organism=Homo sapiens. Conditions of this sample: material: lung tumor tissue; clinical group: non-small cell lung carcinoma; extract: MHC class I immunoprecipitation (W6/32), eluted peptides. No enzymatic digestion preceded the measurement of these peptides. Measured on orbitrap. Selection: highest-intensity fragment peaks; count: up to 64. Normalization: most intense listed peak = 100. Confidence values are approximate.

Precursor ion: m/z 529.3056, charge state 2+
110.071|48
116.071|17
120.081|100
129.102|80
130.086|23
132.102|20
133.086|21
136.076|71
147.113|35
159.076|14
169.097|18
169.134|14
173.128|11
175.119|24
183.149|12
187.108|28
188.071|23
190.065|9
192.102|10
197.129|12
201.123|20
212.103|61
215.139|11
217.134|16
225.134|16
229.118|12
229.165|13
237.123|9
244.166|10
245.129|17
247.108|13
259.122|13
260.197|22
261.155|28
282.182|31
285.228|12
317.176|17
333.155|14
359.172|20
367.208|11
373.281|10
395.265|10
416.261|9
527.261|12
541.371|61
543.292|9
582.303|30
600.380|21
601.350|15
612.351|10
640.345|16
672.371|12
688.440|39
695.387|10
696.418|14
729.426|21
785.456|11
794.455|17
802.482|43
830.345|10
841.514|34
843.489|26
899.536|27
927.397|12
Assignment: GTPNFPALLK (confidence 99%)
Modified residues: none
Share of listed intensity explained: 39%
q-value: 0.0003
From protein: Tripeptidyl-peptidase 1 (TPP1, O14773)
Protein's organism: Homo sapiens
Neutral mass: 1056.597 Da
Identified fragments: 120.08 = imm F, 129.10 = y1-H2O, 541.37 = y5, 802.48 = y7, 688.44 = y6, 147.11 = y1, 282.18 = PAL internal, 899.54 = y8, 130.09 = y1-NH3, 260.20 = y2, 359.17 = PNF internal, 640.35 = PNFPAL internal, 159.08 = b2, 527.26 = PNFPA internal, 785.46 = y7-NH3, 373.28 = y3, 395.27 = PALL internal